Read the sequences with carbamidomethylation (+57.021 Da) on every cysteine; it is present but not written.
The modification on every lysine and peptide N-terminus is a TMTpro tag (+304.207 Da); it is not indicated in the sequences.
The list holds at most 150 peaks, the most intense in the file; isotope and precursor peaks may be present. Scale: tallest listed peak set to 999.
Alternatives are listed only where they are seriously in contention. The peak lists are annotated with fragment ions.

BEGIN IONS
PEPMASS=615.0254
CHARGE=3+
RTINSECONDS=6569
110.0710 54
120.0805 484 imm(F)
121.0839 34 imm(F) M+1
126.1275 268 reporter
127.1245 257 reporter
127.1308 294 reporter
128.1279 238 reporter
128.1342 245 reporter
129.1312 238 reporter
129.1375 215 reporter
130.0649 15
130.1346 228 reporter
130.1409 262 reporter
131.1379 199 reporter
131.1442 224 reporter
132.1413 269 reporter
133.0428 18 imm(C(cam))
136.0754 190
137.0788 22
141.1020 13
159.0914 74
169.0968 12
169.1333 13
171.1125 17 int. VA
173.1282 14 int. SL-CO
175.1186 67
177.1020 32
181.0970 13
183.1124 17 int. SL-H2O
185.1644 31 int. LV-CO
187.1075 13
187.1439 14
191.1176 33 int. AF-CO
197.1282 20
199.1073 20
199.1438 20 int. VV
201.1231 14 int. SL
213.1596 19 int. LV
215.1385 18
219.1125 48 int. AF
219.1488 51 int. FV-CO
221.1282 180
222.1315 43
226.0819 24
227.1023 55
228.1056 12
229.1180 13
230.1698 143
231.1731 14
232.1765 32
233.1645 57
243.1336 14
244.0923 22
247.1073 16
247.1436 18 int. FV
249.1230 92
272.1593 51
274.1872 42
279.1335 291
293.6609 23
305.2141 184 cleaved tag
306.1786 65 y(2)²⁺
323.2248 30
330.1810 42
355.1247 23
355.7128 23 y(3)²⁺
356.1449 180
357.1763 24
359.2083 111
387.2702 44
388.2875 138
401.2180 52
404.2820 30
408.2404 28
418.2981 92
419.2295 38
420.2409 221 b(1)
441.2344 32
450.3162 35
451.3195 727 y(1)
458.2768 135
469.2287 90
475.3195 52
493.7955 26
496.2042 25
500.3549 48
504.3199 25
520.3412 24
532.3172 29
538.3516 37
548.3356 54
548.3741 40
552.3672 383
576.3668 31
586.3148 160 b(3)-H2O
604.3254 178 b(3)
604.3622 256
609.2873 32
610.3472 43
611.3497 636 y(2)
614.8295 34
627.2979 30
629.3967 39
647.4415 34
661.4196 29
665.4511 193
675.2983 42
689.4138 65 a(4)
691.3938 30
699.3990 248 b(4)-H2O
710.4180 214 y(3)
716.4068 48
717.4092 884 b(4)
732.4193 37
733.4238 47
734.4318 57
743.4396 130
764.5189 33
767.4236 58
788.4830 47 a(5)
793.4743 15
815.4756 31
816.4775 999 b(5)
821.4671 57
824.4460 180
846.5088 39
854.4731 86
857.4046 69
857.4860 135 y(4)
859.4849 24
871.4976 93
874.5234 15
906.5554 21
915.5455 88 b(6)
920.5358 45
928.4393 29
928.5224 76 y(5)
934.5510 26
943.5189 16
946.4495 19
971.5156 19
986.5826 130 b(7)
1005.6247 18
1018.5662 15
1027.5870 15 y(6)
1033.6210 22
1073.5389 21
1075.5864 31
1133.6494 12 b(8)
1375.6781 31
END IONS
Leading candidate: DPSLVVAFVCK [high]
Modifications: only the fixed ones; Chemical formula: C72[13C]14H141N15[15N]4O22S; Mass error: -1.4 ppm; Intensity explained: 61%; Taxon: Mus musculus; Measured neutral mass: 1842.054 Da; Order not shown by the fragments: P2-S3

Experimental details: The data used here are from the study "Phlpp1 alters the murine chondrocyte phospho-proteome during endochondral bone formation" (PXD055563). Organism of origin: Mus musculus. Cleaved with trypsin. Note that the instrument was Orbitrap Fusion Lumos.